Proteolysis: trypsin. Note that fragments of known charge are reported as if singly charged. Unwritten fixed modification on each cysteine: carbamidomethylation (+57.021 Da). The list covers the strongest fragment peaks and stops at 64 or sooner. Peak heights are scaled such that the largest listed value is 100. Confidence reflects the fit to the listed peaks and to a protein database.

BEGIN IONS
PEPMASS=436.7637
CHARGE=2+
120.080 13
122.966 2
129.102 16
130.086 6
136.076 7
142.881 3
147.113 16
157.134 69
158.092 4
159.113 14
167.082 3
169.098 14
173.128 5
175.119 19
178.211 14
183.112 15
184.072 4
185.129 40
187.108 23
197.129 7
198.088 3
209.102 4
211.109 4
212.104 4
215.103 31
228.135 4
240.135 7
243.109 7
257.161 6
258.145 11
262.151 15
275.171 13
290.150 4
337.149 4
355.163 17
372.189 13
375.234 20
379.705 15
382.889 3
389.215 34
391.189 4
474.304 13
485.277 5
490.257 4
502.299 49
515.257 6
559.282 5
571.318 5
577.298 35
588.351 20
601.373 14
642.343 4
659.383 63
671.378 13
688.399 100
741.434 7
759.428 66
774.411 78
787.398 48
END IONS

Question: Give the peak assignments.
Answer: {"y1-18": 129.102, "y1-17": 130.086, "y1": 147.113, "a2": 157.134, "internal SV-28": 159.113, "internal SV-18": 169.098, "b2": 185.129, "internal SV": 187.108, "internal LN": 228.135, "internal NQ": 243.109, "y2-18": 257.161, "y2-17": 258.145, "y2": 275.171, "y3-17": 372.189, "y3": 389.215, "y4-17": 485.277, "y4": 502.299, "y5": 601.373, "y6-17": 671.378, "y6": 688.399, "y7-18": 741.434}

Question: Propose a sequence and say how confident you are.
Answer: LASVLNQK [0.99]

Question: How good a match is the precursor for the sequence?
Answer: A theoretical m/z of 436.7636 puts the error at +0.1 ppm.

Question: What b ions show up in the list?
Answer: b2.

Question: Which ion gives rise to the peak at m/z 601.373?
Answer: At m/z 601.373 the ion is y5, which denotes the last 5 residues (VLNQK), charge 1+.

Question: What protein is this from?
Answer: NF-kappa-B inhibitor cactus-like (LOC113497565, A0A7E5VXW1, Trichoplusia ni), residues 211 to 218.